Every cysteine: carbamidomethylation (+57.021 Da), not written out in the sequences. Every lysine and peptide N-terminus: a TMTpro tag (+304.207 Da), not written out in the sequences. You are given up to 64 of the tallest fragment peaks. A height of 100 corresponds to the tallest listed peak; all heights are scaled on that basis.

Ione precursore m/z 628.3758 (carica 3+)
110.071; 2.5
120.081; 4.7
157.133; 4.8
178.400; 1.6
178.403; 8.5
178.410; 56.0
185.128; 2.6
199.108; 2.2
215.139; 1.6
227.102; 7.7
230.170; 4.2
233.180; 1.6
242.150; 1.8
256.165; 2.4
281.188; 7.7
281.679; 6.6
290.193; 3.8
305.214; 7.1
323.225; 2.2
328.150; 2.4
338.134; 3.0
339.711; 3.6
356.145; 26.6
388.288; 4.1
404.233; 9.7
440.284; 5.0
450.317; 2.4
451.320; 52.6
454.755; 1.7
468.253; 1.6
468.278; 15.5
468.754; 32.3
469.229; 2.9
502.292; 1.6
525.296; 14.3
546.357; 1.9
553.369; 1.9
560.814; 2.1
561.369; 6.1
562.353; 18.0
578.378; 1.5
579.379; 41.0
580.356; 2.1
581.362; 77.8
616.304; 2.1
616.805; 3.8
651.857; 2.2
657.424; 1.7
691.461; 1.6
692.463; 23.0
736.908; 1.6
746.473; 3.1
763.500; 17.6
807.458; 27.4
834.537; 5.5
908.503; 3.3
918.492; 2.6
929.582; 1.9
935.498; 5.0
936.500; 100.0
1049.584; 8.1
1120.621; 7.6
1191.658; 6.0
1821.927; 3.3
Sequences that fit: {"YLPEELAALQK": "near certain, 99%"}
Modified residues: only the fixed ones; Chemical formula: C75[13C]14H145N15[15N]4O24; Calculated monoisotopic mass: 1882.1061 Da; Backbone bonds with an ion: 9 of 10
Annotation: 157.133 int. LA-CO, 185.128 int. LA, 199.108 int. PE-CO, 227.102 int. PE, 242.150 int. LQ, 256.165 int. LAA, 281.679 y2-NH3++, 290.193 y2++, 305.214 intact tag, 338.134 int. PEE-H2O, 356.145 int. PEE, 440.284 a1, 451.320 y1, 468.278 b1, 469.229 int. LPEE, 553.369 a2, 561.369 y2-H2O, 562.353 y2-NH3, 579.379 y2, 581.362 b2, 692.463 y3, 746.473 y4-NH3, 763.500 y4, 807.458 b4, 834.537 y5, 908.503 a5, 918.492 b5-H2O, 936.500 b5, 1049.584 b6, 1120.621 b7, 1191.658 b8

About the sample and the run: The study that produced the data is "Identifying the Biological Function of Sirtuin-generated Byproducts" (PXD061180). Source organism: Homo sapiens. Conditions of this sample: strain: HCT116; material: cell lysate; extract: soluble fraction after 48-58 °C heat gradient; multiplexed treatments: water control, O-acetyl-ADP-ribose, ADP-ribose, nicotinamide, NAD, AMP (1 mM each). The digesting enzyme was trypsin. Fragmentation was carried out by HCD, with Orbitrap Fusion Lumos as the instrument.